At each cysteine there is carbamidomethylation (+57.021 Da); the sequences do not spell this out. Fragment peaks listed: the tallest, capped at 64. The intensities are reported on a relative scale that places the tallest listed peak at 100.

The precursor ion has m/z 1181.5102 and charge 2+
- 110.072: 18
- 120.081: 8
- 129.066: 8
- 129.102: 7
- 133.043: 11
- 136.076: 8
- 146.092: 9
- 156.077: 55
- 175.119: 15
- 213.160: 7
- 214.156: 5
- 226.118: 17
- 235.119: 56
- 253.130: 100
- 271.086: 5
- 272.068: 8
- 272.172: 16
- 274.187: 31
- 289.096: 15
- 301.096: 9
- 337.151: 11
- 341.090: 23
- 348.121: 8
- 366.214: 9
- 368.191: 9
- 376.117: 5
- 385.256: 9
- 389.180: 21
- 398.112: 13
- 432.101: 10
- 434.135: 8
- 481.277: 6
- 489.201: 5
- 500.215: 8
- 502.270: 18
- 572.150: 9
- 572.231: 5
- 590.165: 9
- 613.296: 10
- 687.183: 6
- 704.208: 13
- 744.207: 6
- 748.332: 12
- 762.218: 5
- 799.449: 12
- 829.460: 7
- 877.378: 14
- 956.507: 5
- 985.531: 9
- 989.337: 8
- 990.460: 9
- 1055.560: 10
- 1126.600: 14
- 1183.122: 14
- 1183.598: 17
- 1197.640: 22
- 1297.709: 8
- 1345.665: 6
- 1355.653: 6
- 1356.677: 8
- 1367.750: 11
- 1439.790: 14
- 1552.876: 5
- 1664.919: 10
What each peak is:
y1 +H 156.077
y2 +P 253.130
y3 +L 366.214
b2 +QC 289.096
y2-H2O 235.119
b2-H2O 271.086
b2-NH3 272.068
b3-NH3 432.101
b5-NH3 590.165
b6-H2O 704.208
b7-NH3 762.218
b9-H2O 989.337
MDE internal 376.117
PQY internal 389.180
CGTD internal 434.135
IMDE internal 489.201
PQYI internal 502.270
PQYIMD internal 748.332
immonium H 110.072
immonium C(cam) 133.043
immonium Y 136.076
Peptide candidates:
1. QCCGTDGVEPQYIMDEILPH (0.90)
Theoretical neutral mass: 2361.0076 Da
Share of listed intensity explained: 47%
Backbone bonds with an ion: 4 of 19
Cleavage: one end was not made by the enzyme
Stretches of unproven order: Q1-C2, C3-I17

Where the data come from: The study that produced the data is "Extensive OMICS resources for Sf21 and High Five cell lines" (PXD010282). Species listed for the study: Spodoptera frugiperda and Trichoplusia ni. Conditions of this sample: strain: Sf21; material: cells; extract: tryptic peptides, high pH reversed-phase prefractionated; method: MaxQuant Andromeda peak list, HCD FTMS. The peptides come from proteins digested with trypsin. Fragment peaks have been charge-reduced to 1+ wherever their charge could be determined.